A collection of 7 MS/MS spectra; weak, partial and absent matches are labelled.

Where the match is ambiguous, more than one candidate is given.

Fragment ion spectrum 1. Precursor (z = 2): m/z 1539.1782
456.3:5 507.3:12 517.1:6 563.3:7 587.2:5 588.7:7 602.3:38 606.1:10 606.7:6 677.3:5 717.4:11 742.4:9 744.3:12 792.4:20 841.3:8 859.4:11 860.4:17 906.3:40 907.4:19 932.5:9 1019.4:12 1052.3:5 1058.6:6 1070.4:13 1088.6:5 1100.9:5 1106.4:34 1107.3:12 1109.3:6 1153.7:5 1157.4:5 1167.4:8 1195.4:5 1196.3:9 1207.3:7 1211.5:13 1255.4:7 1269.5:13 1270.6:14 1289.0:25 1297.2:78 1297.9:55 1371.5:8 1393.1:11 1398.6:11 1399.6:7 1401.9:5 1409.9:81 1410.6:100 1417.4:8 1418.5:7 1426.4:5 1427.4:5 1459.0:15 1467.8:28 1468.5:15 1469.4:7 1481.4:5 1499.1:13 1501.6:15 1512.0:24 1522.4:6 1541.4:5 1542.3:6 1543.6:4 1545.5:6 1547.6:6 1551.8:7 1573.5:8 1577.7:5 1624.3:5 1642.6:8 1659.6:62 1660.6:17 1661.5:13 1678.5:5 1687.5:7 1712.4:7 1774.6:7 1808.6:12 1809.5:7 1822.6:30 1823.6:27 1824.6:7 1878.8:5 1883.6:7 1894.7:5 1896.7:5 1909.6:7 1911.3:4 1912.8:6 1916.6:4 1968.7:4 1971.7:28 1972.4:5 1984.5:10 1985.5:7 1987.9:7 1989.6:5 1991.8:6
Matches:
1. AADPEPYDPNPSYNFEYSINDAVTGDSK picked at isotope +1 - good
PTMs: none; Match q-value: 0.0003
Peak annotations:
507.3,y5
606.1,y6
677.3,y7
792.4,y8
906.3,y9
1019.4,y10
1106.4,y11
1269.5,y12
1398.6,y13
1545.5,y14
1659.6,y15
1822.6,y16
1909.6,y17
1297.2,y23(2+)
1410.6,y25(2+)
1467.8,y26(2+)
744.3,b7
859.4,b8
1070.4,b10
1167.4,b11
1417.4,b13
1678.5,b15
1088.6,y11-18
1642.6,y15-17
563.3,b6-18
841.3,b8-18
1052.3,b10-18
907.4,y9 M+1
1107.3,y11 M+1
1418.5,b13 M+1
1823.6,y16 M+1

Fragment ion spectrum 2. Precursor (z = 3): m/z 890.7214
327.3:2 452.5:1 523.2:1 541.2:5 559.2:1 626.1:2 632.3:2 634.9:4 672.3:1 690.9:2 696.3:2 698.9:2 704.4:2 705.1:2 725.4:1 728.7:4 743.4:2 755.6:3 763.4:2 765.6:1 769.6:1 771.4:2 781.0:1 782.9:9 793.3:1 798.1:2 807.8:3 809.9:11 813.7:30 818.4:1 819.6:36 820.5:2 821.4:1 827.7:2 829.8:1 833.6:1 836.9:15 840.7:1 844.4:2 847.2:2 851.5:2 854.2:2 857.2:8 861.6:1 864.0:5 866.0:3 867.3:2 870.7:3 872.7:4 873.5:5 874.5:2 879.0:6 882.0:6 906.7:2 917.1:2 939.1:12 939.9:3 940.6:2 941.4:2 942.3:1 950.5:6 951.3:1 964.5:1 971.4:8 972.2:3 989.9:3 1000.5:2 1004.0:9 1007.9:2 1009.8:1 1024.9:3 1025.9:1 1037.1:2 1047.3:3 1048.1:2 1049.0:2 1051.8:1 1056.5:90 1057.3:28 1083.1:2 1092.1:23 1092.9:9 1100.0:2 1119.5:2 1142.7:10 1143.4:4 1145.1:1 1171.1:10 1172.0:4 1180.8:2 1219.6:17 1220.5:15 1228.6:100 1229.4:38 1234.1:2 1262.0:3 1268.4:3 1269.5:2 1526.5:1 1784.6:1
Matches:
1. TLN[+0.9840]GTAPDDGSDEQPTETDESAYKK - good
PTMs: deamidation on N3; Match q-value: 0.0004
Peak annotations:
634.9,y11(2+)
763.4,y13(2+)
950.5,y17(2+)
1056.5,y19(2+)
1092.1,y20(2+)
1142.7,y21(2+)
1171.1,y22(2+)
1228.6,y23(2+)
819.6,y23(3+)
857.2,y24(3+)
1083.1,y20-18(2+)
1219.6,y23-18(2+)
541.2,b6-18
813.7,y23-18(3+) or y23-17(3+)

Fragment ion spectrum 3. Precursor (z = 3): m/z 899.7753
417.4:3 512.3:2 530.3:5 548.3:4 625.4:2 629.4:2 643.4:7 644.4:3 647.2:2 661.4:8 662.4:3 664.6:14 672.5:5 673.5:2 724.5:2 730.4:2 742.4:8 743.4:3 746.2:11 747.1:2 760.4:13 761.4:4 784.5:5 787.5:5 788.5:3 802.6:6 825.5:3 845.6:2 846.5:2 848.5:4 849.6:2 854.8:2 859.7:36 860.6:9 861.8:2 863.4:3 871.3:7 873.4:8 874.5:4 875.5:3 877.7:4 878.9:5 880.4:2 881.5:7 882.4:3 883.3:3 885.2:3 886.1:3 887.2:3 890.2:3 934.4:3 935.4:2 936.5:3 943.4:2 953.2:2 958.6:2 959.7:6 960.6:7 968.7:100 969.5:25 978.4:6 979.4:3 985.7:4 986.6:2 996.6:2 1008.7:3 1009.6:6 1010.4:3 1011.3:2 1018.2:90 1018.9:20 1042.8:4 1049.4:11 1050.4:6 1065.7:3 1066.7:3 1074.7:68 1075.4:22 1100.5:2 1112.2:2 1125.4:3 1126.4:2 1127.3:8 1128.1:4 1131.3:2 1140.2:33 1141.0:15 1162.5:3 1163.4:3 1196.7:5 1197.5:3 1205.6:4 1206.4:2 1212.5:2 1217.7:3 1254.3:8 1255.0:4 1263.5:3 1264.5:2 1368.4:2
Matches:
1. TSDLMLVMSNLYDLNHGSLIM[+15.9949]SPK picked at isotope +2 - firm
PTMs: oxidation on M21; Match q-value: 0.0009
Peak annotations:
848.5,y8
664.6,y12(2+)
746.2,y13(2+)
859.7,y15(2+)
968.7,y17(2+)
1018.2,y18(2+)
1074.7,y19(2+)
1140.2,y20(2+)
548.3,b5
661.4,b6
760.4,b7
978.4,b9
1205.6,b11
742.4,b13(2+) or b7-18
662.4,b6 M+1
761.4,b7 M+1
849.6,y8 M+1
979.4,b9 M+1
1206.4,b11 M+1

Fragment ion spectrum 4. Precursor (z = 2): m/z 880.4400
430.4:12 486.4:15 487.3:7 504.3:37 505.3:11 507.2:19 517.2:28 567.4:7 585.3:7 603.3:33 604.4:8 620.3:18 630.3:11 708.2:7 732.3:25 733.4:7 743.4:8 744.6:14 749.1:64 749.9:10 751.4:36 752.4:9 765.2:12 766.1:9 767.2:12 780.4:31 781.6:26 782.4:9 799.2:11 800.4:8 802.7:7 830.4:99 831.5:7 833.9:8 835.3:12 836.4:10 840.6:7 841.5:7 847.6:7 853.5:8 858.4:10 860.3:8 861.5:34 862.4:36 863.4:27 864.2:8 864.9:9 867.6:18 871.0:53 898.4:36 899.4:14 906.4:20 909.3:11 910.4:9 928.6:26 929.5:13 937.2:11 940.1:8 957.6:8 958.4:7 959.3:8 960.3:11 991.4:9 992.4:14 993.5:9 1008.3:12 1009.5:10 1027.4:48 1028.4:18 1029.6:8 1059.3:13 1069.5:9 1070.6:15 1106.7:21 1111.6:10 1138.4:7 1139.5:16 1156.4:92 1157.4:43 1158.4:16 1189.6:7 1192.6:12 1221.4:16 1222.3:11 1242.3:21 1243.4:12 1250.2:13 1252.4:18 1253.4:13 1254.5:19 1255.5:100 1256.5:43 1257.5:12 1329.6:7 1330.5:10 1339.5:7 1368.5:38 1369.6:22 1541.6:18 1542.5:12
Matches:
1. FDKLVEEFMLSSDAK picked at isotope +1 - firm
PTMs: none; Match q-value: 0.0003
Peak annotations:
507.2,y5
620.3,y6
751.4,y7
898.4,y8
1027.4,y9
1156.4,y10
1255.5,y11
1368.5,y12
749.1,y13(2+)
504.3,b4
603.3,b5
732.3,b6
861.5,b7
1139.5,b9
1339.5,b11
1541.6,b13
1138.4,y10-18
486.4,b4-18
585.3,b5-18
991.4,b8-17
871.0,p-18(2+)
505.3,b4 M+1
604.4,b5 M+1
752.4,y7 M+1
899.4,y8 M+1
1028.4,y9 M+1
1157.4,y10 M+1
1256.5,y11 M+1
1369.6,y12 M+1
1542.5,b13 M+1

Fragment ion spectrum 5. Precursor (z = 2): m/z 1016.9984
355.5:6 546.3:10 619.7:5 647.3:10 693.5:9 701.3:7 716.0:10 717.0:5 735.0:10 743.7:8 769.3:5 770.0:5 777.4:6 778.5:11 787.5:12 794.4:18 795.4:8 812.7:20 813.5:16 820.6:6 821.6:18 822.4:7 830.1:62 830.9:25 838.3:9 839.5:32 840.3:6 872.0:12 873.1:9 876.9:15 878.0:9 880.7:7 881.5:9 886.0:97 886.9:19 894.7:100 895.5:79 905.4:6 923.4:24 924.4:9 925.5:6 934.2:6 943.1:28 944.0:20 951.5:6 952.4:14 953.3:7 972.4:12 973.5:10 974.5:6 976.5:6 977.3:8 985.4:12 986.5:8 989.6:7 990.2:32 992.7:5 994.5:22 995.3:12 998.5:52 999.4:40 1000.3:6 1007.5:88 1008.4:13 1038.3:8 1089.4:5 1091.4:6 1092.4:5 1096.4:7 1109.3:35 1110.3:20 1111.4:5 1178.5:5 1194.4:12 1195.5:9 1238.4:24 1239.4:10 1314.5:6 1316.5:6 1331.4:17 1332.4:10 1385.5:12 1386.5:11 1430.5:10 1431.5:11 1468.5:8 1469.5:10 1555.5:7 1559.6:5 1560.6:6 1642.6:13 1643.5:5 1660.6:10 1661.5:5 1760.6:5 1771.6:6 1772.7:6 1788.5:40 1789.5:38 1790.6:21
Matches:
1. FPEVEVHRDEFTSSQPK picked at isotope +1 - firm
PTMs: none; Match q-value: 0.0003
Peak annotations:
546.3,y5
647.3,y6
794.4,y7
923.4,y8
1038.3,y9
1194.4,y10
1331.4,y11
1430.5,y12
716.0,y12(2+)
1559.6,y13
830.1,y14(2+)
701.3,b6
838.3,b7
994.5,b8
1109.3,b9
1238.4,b10
1385.5,b11
1660.6,b14
1788.5,b15
905.4,y8-18
1314.5,y11-17
976.5,b8-18
977.3,b8-17
1091.4,b9-18
1468.5,b12-18
1469.5,b12-17
1555.5,b13-18
1642.6,b14-18
1771.6,b15-17
1760.6,a15
894.7,y15(2+) or b15(2+)
1007.5,p-18(2+)
795.4,y7 M+1
924.4,y8 M+1
995.3,b8 M+1
1110.3,b9 M+1
1195.5,y10 M+1
1239.4,b10 M+1
1332.4,y11 M+1
1386.5,b11 M+1
1560.6,y13 M+1
1661.5,b14 M+1
1772.7,b15-17 M+1
1789.5,b15 M+1

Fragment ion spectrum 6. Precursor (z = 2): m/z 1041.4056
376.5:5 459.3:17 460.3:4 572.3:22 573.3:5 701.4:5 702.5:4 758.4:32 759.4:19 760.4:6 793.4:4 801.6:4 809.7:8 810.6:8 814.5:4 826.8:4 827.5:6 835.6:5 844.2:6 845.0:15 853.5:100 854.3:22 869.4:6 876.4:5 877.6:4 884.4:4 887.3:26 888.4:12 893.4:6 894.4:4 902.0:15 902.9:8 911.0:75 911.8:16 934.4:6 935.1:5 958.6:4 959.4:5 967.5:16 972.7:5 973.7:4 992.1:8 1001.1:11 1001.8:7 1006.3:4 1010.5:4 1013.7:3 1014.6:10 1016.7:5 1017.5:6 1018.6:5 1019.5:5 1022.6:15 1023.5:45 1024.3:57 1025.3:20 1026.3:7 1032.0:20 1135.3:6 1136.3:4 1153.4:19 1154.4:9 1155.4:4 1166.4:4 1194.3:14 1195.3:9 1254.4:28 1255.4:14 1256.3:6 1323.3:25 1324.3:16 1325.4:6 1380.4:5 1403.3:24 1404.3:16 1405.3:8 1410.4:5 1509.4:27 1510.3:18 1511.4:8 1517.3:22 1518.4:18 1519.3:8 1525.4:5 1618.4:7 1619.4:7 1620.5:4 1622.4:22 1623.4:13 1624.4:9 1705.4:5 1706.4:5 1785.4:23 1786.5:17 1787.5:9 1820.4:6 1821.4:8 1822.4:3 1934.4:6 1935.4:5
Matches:
1. FLDSTNC[+45.9877]TEHEGELYC[+45.9877]K picked at isotope +1 - good
PTMs: methylthio (MMTS) blocking on C7 and methylthio (MMTS) blocking on C16
Peak annotations:
459.3,y3
572.3,y4
701.4,y5
758.4,y6
887.3,y7
1024.3,y8
1153.4,y9
1254.4,y10
1403.3,y11
1517.3,y12
1618.4,y13
809.7,y13(2+)
1705.4,y14
853.5,y14(2+)
1820.4,y15
911.0,y15(2+)
967.5,y16(2+)
1194.3,b10
1323.3,b11
1380.4,b12
1509.4,b13
1622.4,b14
1785.4,b15
1934.4,b16
1006.3,y8-18
1135.3,y9-18
1166.4,a10
1032.0,p-18(2+)
460.3,y3 M+1
573.3,y4 M+1
759.4,y6 M+1
888.4,y7 M+1
1025.3,y8 M+1
1154.4,y9 M+1
1195.3,b10 M+1
1255.4,y10 M+1
1324.3,b11 M+1
1404.3,y11 M+1
1510.3,b13 M+1
1518.4,y12 M+1
1619.4,y13 M+1
1623.4,b14 M+1
1706.4,y14 M+1
1786.5,b15 M+1
1821.4,y15 M+1
1935.4,b16 M+1

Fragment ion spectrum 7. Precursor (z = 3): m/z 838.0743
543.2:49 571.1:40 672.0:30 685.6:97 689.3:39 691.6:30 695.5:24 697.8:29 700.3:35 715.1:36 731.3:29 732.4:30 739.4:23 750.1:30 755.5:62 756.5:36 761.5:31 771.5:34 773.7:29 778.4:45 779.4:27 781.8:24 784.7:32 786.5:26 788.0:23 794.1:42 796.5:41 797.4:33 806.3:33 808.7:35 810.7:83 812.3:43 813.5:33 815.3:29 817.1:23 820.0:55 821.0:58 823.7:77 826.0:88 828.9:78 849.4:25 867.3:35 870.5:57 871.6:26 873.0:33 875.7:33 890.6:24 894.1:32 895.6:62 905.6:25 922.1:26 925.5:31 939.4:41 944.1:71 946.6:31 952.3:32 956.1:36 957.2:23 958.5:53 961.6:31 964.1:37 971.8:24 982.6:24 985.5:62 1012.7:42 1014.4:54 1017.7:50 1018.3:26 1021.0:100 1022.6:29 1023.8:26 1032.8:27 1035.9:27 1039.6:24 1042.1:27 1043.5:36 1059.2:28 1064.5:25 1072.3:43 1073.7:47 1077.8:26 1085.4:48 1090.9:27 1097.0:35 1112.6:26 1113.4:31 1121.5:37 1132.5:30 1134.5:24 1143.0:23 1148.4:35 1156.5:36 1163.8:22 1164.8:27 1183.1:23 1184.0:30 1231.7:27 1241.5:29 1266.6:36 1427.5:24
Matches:
1. SLNDIDLVEIN[+0.9840]EAFAAQTLSC[+45.9877]AK - tentative
2. SLNDIDLVEINEAFAAQTLSC[+45.9877]AK picked at isotope +1 - speculative
3. SLN[+0.9840]DIDLVEINEAFAAQTLSC[+45.9877]AK - speculative
Peak annotations, assuming the first:
796.5,y7
867.3,y8
1085.4,y10
985.5,y18(2+)
1042.1,y19(2+)
543.2,b5
771.5,b7
870.5,b8
1112.6,b10
1427.5,b13
788.0,b14(2+)
823.7,b15(2+)
1073.7,b20(2+)
849.4,y8-18
1064.5,b20-18(2+)
1156.5,y11 or y21(2+)

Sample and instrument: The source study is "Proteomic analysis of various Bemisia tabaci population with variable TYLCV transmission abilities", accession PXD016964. The sample was prepared from Bemisia tabaci. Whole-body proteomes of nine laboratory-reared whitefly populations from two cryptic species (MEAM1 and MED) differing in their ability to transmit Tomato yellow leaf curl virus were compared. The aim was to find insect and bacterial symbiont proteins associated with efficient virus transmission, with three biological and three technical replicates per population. Sample conditions: material: whole adult insects; medium: cotton seedlings. Digestion was done with trypsin. Spectra from LTQ Orbitrap Velos. Low-resolution MS/MS; allow 0.5 m/z on fragment masses.